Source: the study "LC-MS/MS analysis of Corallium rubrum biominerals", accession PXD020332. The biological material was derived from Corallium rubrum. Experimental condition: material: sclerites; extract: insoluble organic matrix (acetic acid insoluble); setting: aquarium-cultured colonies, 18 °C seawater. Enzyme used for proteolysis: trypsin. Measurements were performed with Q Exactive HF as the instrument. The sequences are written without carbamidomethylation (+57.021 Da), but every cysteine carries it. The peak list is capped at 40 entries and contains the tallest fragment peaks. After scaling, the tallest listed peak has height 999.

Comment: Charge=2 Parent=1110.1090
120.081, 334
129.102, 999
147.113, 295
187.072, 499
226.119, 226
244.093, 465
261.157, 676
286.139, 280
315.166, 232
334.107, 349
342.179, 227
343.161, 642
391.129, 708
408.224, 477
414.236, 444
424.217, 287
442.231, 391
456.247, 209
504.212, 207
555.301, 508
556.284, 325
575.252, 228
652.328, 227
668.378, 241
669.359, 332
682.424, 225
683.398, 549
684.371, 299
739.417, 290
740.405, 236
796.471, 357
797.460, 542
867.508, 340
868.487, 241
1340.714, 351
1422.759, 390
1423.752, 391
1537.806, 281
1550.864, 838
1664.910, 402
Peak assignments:
ion	m/z
y(1)	147.113
y(5)	683.398
y(6)	796.471
y(7)	867.508
y(12)	1340.714
y(14)	1550.864
y(15)	1664.910
b(3)	286.139
b(4)	343.161
b(5)	442.231
b(7)	669.359
b(15)	1423.752
b(5)-H2O	424.217
b(7)-NH3	652.328
a(2)	129.102
a(4)	315.166
a(5)	414.236
GQ(+0.98) internal	187.072
GQ(+0.98)G internal	244.093
imm. F	120.081
Plausible peptides: {"VGQ(+0.98)GVINPLSSEAVALFFNKK": "strong, 95%"}
Elemental formula: C102H163N25O30; Precursor mass error: +1.7 ppm; Neutral mass: 2218.203 Da